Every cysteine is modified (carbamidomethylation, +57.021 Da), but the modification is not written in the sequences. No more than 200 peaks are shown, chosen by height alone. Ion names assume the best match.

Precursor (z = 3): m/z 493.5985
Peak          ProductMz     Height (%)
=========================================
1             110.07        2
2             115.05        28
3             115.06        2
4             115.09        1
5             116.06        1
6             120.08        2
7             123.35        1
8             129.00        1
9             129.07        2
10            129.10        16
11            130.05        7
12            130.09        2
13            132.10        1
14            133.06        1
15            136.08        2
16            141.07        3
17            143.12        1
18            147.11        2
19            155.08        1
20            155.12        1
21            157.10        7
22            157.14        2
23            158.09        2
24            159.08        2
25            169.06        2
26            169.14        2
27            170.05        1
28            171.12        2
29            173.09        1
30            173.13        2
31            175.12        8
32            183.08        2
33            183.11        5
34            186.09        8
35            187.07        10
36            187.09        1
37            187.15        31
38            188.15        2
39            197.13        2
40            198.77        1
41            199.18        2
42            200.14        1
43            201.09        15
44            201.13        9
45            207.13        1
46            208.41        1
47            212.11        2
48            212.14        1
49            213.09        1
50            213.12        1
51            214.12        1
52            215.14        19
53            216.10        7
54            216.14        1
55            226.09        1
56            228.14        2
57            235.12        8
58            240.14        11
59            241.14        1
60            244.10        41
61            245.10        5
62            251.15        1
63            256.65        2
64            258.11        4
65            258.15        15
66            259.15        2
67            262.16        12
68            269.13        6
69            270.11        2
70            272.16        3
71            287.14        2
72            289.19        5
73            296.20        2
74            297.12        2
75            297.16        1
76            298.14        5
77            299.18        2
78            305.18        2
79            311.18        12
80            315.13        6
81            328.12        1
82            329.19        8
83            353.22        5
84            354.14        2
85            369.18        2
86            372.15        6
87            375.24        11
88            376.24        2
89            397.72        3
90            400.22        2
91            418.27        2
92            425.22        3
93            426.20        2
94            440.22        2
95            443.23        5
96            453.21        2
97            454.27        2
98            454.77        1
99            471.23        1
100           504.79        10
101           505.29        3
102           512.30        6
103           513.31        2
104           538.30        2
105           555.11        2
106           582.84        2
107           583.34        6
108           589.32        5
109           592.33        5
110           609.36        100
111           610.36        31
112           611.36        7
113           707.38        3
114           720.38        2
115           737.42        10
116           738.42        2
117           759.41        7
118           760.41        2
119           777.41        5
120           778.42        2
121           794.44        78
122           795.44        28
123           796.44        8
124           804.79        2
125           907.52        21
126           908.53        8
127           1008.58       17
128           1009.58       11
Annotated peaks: 609.36 y(5), 794.44 y(7), 244.10 b(3), 187.15 int(TL-CO), 610.36 y(5)+i, 115.05 b(2), 795.44 y(7)+i, 907.52 y(8), 215.14 int(TL), 1008.58 y(9), 129.10 int(GV-CO), 258.15 int(GVT), 201.09 int(EA), 262.16 y(2), 375.24 y(3), 240.14 int(GVT-H2O), 1009.58 y(9)+i, 737.42 y(6), 504.79 y(9)²⁺, 187.07 int(GE), 201.13 int(VT), 796.44 y(7)+2i, 186.09 int(GQ), 235.12 int(PH), 908.53 y(8)+i, 329.19 int(AGVT), 175.12 y(1), 611.36 y(5)+2i, 157.10 int(GV), 216.10 a(3), 512.30 y(4), 372.15 b(5), 315.13 b(4), 183.11 int(VT-H2O), 443.23 a(6), 245.10 b(3)+i, 777.41 y(7)-NH3, 592.33 y(5)-NH3, 258.11 int(GEA), 272.16 int(TLG), 505.29 y(9)²⁺+i, 397.72 y(7)²⁺, 305.18 y(5)²⁺, 400.22 int(TLGQ), 110.07 imm H, 173.13 int(VT-CO), 354.14 b(5)-H2O, 299.18 int(LGQ), 297.12 b(4)-H2O, 188.15 int(TL-CO)+i, 183.08 int(EA-H2O), 159.08 int(GE-CO), 720.38 y(6)-NH3, 738.42 y(6)+i, 513.31 y(4)+i, 197.13 int(TL-H2O), 228.14 int(AGV), 453.21 b(6)-H2O, 259.15 int(GVT)+i, 582.84 y(11)²⁺, 454.27 y(8)²⁺, 256.65 y(4)²⁺, 287.14 a(4), 169.06 int(GE-H2O), 171.12 int(LG), 778.42 y(7)-NH3+i, 129.07 int(AG), 158.09 y(1)-NH3, 226.09 b(3)-H2O, 454.77 y(8)²⁺+i, 173.09 int(EA-CO), 143.12 int(LG-CO), 251.15 int(HL), 471.23 b(6), 207.13 int(PH-CO), 241.14 int(GVT-H2O)+i, 116.06 b(2)+i
Possible sequences:
* GGEAGVTLGQPHLSR, firm, 99%
Mods: none
Error: +6.7 ppm
Precursor neutral mass: 1477.774 Da
Stretches of unproven order: none

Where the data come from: This sample is of Homo sapiens origin. Peptide fragmentation: HCD.